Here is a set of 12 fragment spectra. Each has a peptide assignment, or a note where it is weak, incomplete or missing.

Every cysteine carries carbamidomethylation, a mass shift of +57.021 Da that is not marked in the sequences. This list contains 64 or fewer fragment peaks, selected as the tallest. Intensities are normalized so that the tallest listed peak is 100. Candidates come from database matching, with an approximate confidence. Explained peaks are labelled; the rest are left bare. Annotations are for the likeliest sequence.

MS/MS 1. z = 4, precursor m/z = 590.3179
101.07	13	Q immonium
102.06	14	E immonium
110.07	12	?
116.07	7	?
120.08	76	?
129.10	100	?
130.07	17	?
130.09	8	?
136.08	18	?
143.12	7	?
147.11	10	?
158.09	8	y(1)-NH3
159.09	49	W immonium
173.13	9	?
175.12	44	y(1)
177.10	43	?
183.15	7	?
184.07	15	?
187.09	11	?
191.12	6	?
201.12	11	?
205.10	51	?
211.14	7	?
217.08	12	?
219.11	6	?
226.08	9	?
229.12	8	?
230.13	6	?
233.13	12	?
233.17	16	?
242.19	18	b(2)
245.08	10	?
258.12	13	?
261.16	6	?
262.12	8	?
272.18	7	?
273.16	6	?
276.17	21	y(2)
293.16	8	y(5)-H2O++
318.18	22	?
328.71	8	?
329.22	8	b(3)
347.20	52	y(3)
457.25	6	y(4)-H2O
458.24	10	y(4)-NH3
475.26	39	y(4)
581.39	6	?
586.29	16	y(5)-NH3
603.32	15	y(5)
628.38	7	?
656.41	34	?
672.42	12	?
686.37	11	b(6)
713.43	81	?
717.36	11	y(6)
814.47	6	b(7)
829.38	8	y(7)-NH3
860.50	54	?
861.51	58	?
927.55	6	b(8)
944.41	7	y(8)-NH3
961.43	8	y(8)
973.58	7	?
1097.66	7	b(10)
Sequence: LKSEIDKIVAWLDENQQATR as its M+1 isotope - 98%

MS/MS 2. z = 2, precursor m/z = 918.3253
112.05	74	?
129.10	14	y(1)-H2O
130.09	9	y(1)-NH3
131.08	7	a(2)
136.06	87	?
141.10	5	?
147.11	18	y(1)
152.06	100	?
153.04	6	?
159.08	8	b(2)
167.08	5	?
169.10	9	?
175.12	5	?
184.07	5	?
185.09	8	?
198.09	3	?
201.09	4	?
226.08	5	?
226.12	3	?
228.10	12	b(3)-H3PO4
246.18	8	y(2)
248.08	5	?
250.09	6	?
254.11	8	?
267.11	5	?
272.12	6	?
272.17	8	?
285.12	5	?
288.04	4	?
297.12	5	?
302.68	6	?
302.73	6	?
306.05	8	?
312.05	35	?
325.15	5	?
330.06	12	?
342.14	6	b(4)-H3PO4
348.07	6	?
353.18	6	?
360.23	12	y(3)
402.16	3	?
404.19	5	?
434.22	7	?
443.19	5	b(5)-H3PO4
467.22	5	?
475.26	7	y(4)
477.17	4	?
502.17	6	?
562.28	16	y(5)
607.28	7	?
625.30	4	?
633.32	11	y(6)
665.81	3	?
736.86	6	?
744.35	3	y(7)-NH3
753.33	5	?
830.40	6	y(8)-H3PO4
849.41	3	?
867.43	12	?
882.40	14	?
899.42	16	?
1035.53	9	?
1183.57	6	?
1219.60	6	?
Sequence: SAS[Phospho]NTS[Phospho]LSS[Phospho]QASDNVK - 40%; SASNT[Phospho]S[Phospho]LSS[Phospho]QASDNVK - 20%; SAS[Phospho]NTS[Phospho]LS[Phospho]SQASDNVK - 5%; SAS[Phospho]NTSLS[Phospho]S[Phospho]QASDNVK - 5%

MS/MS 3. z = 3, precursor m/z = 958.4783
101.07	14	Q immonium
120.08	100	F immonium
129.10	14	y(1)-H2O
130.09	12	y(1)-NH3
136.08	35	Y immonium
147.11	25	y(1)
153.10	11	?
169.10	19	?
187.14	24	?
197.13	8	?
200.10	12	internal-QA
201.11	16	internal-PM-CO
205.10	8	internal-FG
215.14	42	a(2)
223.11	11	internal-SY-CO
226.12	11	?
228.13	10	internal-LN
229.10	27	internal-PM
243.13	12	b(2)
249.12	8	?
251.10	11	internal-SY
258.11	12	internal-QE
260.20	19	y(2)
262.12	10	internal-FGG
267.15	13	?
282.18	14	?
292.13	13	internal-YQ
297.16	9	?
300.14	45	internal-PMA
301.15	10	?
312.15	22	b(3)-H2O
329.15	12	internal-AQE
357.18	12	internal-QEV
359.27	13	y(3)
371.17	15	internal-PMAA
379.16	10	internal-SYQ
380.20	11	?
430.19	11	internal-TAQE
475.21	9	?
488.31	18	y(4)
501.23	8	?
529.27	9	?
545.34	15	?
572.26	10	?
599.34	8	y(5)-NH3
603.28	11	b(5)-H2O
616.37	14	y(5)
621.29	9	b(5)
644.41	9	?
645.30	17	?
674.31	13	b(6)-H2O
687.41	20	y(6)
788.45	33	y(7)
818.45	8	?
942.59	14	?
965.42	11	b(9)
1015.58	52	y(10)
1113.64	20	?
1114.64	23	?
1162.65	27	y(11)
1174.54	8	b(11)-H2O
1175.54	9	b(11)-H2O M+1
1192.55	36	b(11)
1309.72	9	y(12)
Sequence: ELSYQATGDLNPMAAFFGGLTAQEVLK as its M+2 isotope - 99%

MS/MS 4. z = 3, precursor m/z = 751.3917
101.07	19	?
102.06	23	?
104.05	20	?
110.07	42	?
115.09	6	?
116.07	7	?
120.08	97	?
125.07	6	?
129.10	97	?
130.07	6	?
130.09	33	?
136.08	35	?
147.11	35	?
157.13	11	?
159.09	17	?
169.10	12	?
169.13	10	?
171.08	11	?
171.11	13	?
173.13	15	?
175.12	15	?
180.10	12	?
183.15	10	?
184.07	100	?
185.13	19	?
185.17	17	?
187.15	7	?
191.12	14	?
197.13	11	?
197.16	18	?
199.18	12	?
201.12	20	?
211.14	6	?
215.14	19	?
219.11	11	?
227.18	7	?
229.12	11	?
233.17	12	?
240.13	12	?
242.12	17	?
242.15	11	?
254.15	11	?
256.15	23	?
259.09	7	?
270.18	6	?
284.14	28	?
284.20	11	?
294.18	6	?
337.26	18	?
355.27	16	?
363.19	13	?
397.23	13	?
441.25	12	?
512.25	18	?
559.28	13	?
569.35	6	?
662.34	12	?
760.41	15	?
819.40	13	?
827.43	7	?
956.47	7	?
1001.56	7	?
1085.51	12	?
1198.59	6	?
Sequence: unassigned

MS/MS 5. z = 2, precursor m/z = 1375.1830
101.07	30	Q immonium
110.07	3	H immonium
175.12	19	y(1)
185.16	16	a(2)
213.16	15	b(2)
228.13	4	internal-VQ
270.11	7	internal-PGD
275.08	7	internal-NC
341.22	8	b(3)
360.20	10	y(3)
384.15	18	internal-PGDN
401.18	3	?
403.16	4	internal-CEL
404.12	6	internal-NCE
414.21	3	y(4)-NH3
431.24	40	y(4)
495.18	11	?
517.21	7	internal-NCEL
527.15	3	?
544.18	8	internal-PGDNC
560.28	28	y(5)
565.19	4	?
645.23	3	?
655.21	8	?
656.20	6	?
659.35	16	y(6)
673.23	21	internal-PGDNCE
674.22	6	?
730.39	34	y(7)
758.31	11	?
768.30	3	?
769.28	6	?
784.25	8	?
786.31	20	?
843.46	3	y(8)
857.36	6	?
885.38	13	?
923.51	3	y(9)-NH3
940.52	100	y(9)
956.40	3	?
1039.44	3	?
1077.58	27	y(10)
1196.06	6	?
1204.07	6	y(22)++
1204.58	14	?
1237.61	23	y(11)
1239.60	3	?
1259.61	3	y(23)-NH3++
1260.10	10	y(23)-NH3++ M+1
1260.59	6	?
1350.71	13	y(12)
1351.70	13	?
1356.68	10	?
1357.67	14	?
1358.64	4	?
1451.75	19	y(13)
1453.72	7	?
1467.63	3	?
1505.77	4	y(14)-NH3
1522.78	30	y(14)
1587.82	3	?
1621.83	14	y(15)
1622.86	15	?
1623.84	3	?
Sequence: IVQPGDNCELVATLCHPIAVEAGQR as its M+2 isotope - 80%; IVQPGDN[Deamidated]CELVATLCHPIAVEAGQR as its M+1 isotope - 20%

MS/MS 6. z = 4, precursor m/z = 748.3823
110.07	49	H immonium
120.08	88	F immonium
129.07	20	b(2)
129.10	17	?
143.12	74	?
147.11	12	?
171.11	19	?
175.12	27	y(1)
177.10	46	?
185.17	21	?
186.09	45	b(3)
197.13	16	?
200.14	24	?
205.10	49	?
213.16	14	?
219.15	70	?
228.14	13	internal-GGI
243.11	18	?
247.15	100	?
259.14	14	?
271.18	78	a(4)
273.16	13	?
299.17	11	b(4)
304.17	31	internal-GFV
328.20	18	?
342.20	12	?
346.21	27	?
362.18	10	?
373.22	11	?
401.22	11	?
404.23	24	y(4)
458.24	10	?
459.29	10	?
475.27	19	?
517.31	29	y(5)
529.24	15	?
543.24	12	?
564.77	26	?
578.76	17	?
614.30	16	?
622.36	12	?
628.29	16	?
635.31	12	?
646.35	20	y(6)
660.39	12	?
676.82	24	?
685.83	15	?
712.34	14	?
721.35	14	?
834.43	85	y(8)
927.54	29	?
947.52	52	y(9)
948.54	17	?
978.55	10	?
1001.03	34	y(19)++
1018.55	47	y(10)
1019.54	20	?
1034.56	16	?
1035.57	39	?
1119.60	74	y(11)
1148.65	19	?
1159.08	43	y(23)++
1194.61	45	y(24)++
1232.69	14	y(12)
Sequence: AGGIGFVAGGSDFRPGSSHLTALSTELASAR as its M+1 isotope - 99%

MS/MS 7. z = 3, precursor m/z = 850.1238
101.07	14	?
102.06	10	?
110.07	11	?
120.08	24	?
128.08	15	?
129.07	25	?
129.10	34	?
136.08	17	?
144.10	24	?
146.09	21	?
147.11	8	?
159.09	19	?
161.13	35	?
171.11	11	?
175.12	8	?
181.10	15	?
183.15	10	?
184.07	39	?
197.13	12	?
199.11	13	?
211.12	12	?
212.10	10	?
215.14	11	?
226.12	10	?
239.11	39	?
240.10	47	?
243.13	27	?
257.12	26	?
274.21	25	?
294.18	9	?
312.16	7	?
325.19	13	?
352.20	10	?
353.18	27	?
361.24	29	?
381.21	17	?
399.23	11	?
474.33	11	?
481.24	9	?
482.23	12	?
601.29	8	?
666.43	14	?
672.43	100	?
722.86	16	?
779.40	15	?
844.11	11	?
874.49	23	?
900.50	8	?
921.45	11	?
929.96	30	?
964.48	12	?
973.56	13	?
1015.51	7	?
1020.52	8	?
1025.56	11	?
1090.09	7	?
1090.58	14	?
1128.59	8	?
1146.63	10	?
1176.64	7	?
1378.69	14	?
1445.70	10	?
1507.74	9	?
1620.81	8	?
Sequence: not identified

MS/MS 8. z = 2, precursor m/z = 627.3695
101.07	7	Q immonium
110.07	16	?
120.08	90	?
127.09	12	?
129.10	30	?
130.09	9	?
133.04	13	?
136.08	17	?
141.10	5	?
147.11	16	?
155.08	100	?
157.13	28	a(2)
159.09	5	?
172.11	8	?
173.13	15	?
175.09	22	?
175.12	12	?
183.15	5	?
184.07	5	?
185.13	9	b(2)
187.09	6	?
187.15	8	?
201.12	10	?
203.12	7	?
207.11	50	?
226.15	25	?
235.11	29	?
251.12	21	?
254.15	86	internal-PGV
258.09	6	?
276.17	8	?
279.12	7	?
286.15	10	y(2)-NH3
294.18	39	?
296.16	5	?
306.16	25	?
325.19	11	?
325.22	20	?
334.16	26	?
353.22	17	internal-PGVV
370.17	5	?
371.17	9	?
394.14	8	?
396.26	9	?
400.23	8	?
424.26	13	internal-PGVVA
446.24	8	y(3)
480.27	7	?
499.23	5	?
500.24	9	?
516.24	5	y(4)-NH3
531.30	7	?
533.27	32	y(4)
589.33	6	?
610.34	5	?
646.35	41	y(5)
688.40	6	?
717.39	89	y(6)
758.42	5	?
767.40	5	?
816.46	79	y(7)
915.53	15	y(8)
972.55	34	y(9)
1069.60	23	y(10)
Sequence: ALPGVVALSE[Methyl]RQ - 80%; ALPGVVALSER[Methyl]Q - 5%

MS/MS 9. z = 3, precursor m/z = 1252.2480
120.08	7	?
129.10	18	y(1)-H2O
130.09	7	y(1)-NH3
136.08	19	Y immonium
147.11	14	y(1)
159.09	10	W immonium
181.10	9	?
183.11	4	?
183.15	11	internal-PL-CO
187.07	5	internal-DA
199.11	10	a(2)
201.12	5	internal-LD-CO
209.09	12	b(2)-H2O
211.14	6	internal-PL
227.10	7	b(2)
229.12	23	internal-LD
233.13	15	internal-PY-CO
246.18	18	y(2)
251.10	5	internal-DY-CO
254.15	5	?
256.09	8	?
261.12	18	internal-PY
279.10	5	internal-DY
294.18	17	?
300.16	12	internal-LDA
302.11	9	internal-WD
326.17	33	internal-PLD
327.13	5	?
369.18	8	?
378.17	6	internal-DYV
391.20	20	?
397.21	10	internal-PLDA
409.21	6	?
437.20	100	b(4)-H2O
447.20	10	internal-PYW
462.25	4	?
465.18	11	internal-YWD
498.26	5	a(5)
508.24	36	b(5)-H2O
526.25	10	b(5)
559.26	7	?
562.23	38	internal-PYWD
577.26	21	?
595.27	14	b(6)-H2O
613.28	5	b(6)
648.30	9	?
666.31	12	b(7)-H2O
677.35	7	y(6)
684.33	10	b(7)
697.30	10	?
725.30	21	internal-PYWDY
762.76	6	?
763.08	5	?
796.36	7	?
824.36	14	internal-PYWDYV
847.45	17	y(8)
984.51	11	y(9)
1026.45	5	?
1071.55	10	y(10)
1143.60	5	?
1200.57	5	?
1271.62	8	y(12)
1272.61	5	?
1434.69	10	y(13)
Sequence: EPLDASAPYWDYVIGNEGEAAAYAESHGLNTTDVK as its M+1 isotope - 85%; EPLDASAPYWDYVIGN[Deamidated]EGEAAAYAESHGLNTTDVK - 5%

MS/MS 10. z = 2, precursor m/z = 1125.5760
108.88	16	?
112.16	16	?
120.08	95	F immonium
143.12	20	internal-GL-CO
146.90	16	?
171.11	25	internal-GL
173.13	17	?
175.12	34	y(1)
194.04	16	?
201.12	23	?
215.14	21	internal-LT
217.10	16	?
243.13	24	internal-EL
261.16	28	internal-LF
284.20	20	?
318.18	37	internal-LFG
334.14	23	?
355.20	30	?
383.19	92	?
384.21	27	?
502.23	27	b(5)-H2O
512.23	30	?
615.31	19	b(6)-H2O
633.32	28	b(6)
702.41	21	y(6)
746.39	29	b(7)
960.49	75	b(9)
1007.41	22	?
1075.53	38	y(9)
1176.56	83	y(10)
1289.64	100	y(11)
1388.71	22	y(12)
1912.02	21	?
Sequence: SDLFGLLDVLTDEELTELAR as its M+1 isotope - 90%

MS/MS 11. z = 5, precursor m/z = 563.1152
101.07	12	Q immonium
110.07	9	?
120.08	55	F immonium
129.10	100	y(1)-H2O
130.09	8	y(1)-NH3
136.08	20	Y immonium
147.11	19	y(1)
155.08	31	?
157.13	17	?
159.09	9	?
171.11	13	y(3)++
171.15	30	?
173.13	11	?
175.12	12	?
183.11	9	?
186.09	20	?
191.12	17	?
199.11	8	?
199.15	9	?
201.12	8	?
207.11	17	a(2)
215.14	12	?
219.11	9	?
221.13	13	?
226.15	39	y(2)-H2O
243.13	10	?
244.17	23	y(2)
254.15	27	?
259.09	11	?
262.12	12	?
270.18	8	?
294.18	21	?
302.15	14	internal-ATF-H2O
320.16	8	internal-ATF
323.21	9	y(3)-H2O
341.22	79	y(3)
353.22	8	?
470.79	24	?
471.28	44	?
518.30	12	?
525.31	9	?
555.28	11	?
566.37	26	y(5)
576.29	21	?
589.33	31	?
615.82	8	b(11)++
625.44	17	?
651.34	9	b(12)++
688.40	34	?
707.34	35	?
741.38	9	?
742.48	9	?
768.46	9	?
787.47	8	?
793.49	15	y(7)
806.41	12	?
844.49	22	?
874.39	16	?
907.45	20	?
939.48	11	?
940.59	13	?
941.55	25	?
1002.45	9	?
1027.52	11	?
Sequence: AYKPTPIKESDALGQVATFNLPKPPK as its M+1 isotope - 80%; AYKPTPIKESDALGQVATFN[Deamidated]LPKPPK - 5%

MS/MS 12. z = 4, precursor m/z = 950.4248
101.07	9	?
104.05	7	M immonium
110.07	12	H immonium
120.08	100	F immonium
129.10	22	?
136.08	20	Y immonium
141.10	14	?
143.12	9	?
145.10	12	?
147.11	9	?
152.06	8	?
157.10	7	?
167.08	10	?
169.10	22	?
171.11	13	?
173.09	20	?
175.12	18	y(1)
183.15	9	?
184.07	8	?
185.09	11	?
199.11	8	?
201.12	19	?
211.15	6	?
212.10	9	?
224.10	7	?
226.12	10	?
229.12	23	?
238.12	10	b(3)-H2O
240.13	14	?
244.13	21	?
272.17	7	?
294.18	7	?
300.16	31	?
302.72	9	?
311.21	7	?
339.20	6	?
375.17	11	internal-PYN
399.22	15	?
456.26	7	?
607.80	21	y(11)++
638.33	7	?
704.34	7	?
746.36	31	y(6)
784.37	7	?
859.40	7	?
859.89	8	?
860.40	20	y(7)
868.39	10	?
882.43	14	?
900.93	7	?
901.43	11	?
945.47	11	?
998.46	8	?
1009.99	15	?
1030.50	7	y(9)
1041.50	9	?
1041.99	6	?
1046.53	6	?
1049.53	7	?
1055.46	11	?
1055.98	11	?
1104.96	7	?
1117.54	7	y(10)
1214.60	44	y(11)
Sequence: SAPPTAM[Oxidation]SSPNVS[Phospho]PPHSYSPYNFAPSGLNPYSHSR as its M+1 isotope - 15%; SAPPTAM[Oxidation]SS[Phospho]PNVSPPHSYSPYNFAPSGLNPYSHSR as its M+1 isotope - 10%; S[Phospho]APPTAM[Oxidation]SSPNVSPPHSYSPYNFAPSGLNPYSHSR as its M+1 isotope - 10%; SAPPTAM[Oxidation]SSPNVSPPHSYS[Phospho]PYNFAPSGLNPYSHSR as its M+1 isotope - 5%

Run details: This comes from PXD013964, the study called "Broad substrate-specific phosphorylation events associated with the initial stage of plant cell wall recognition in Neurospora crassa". Origin (species): Neurospora crassa. The protein sample was treated with trypsin for digestion. The peptides were measured on Q Exactive.